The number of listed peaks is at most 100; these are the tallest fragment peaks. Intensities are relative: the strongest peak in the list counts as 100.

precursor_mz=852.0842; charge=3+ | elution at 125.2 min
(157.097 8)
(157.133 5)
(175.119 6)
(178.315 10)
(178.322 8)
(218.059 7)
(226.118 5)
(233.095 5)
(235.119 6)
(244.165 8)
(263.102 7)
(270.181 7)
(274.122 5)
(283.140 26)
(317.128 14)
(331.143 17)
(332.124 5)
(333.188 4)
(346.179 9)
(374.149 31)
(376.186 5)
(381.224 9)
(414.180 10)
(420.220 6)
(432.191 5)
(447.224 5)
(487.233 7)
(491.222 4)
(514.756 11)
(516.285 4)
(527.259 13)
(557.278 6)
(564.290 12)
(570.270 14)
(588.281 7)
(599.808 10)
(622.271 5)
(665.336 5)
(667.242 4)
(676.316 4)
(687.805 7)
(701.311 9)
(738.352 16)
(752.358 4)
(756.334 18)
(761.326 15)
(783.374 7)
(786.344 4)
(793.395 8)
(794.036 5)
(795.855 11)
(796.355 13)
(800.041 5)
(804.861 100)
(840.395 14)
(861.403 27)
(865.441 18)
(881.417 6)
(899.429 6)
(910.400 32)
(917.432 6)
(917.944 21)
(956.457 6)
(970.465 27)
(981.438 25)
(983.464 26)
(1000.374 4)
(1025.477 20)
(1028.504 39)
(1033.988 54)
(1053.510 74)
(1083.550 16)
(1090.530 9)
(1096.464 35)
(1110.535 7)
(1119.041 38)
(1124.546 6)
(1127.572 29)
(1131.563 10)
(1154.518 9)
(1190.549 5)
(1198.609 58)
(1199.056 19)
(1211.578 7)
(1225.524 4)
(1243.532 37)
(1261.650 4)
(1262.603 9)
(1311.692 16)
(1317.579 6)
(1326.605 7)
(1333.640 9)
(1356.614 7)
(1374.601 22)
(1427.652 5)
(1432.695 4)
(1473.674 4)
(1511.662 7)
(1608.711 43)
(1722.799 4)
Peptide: DLLDHGTLYVAIFDAGDGNADHPK, 60%; alternatively DLLDHGTLYVAIFDAGNGDADHPK, 30%
Different peptides fit this precursor.
Neutral mass: 2553.231 Da
Peak identities, assuming the first: b11 = 1198.609; b9 = 1028.504; y12 = 1243.532; y11 = 1096.464; y9 = 910.400; b10 = 1127.572; y10 = 981.438; b8 = 865.441; b12 = 1311.692; y7 = 738.352; b10^2 = 564.290; b9^2 = 514.756; b11^2 = 599.808; y3 = 381.224; y2 = 244.165; y13 = 1356.614; y23-NH3^2 = 1211.578; internal-IFD = 376.186; y12^2 = 622.271; internal-AIFD = 447.224; y14 = 1427.652; b7 = 752.358; y10^2 = 491.222; y12-H2O = 1225.524

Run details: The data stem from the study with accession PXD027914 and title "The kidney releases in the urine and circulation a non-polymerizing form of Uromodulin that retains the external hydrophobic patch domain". Immunoprecipitation with anti-THP+EHP antibody; urea denaturation, TCEP reduction, chloroacetamide alkylation, PNGase F deglycosylation, trypsin/LysC or chymotrypsin digestion, C18 cleanup; Orbitrap Fusion Lumos (CID or EThcD) or Exploris 480 with FAIMS. Proteolytic enzyme: trypsin. Fragmented using HCD.